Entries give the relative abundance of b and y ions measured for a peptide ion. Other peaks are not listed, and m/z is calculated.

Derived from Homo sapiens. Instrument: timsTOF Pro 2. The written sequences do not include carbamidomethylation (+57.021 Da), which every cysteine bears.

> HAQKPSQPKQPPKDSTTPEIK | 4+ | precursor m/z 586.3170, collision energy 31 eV
{337.1619, 0.796} "b3";{501.7776, 0.993} "b9++";{565.8069, 1.000} "b10++";{587.3399, 0.437} "y5";{606.8271, 0.605} "y11++";{614.3333, 0.613} "b11++";{688.3876, 0.563} "y6";{775.4196, 0.563} "y7"
{777.4002, 0.303} "b7";{783.4303, 0.796} "y14++";{890.4465, 0.634} "y8";{939.5020, 0.704} "y17++";{1018.5415, 0.479} "y9";{1115.5942, 0.774} "y10";{1130.6066, 0.408} "b10";{1212.6471, 0.232} "y11"

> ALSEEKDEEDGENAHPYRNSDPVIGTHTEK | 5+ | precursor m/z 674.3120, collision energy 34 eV
{393.2112, 1.000} "y7++";{672.3311, 0.674} "y6";{773.3676, 0.576} "b7";{785.4152, 0.507} "y7";{857.4314, 0.562} "y15++";{981.5364, 0.979} "y9";{1031.4528, 0.403} "b9";{1111.5328, 0.590} "y20++"

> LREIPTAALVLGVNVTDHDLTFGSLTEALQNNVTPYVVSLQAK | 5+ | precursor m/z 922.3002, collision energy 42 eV
{426.7505, 1.000} "b8++";{483.2926, 0.811} "b9++";{532.8268, 0.573} "b10++";{546.3246, 0.678} "y5";{553.3162, 0.748} "y10++";{617.8795, 0.629} "b12++";{645.3930, 0.455} "y6";{744.4614, 0.531} "y7"
{781.4567, 0.769} "b7";{852.4938, 0.399} "b8";{965.5778, 0.441} "b9";{1004.5775, 0.560} "y9";{1008.0496, 0.420} "b19++";{1064.6462, 0.231} "b10";{1105.6252, 0.294} "y10";{1115.1155, 0.818} "b21++"
{1318.7366, 0.301} "y12";{1432.2637, 0.294} "b27++";{1432.7794, 0.741} "y13"

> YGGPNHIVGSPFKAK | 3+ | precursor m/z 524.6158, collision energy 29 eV
{221.0921, 0.573} "b2";{278.1135, 0.357} "b3";{295.6867, 0.378} "y5++";{313.6377, 0.703} "b6++";{346.2449, 0.708} "y3";{375.1663, 0.173} "b4";{493.3133, 0.643} "y4";{540.2671, 0.579} "b11++"
{542.3191, 0.676} "y10++";{590.3661, 0.487} "y5";{599.3406, 0.292} "y11++";{626.2681, 0.449} "b6";{647.8669, 0.611} "y12++";{676.3777, 0.546} "y13++";{704.8884, 0.800} "y14++";{734.4196, 1.000} "y7"
{739.3522, 0.406} "b7";{833.4880, 0.368} "y8";{895.4421, 0.281} "b9";{946.5720, 0.373} "y9";{982.4741, 0.459} "b10";{1083.6310, 0.600} "y10";{1197.6738, 0.562} "y11";{1354.6903, 0.200} "b13"

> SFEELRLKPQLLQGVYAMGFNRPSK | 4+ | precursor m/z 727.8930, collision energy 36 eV
{234.1448, 0.365} "y2";{244.1530, 0.474} "y4++";{364.1503, 0.399} "b3";{374.7086, 0.455} "y6++";{403.2194, 0.266} "y7++";{468.7396, 0.663} "y8++";{487.2987, 0.313} "y4";{493.1929, 0.180} "b4"
{502.2822, 0.344} "b8++";{504.2582, 0.226} "y9++";{585.7899, 0.817} "y10++";{601.3416, 0.721} "y5";{606.2770, 0.158} "b5";{614.8379, 0.316} "b10++";{635.3240, 0.266} "y11++";{663.8348, 0.384} "y12++"
{671.3799, 0.365} "b11++";{727.8641, 0.501} "y13++";{727.9219, 0.279} "b12++";{748.4100, 0.483} "y6";{762.3781, 0.306} "b6";{791.9512, 0.170} "b13++";{805.4315, 1.000} "y7";{820.4620, 0.344} "b14++"
{840.9481, 0.418} "y15++";{869.9962, 0.582} "b15++";{875.4622, 0.372} "b7";{904.9774, 0.337} "y16++";{936.4720, 0.700} "y8";{951.5278, 0.257} "b16++";{953.5038, 0.328} "y17++";{987.0464, 0.217} "b17++"
{1003.5571, 0.403} "b8";{1007.5091, 0.313} "y9";{1074.0934, 0.226} "y19++";{1081.0774, 0.183} "b19++";{1100.6099, 0.387} "b9";{1170.5724, 0.254} "y10";{1211.6331, 0.177} "b21++";{1228.6685, 0.152} "b10"
{1326.6624, 0.161} "y12";{1341.7526, 0.071} "b11";{1639.9166, 0.294} "b14"

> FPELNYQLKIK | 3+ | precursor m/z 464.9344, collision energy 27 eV
{260.1969, 0.855} "y2";{388.2918, 0.471} "y3";{487.2551, 0.659} "b4";{501.3759, 0.645} "y4";{623.3637, 0.630} "y10++";{623.8452, 1.000} "b10++";{892.4199, 0.790} "b7";{1005.5040, 0.638} "b8"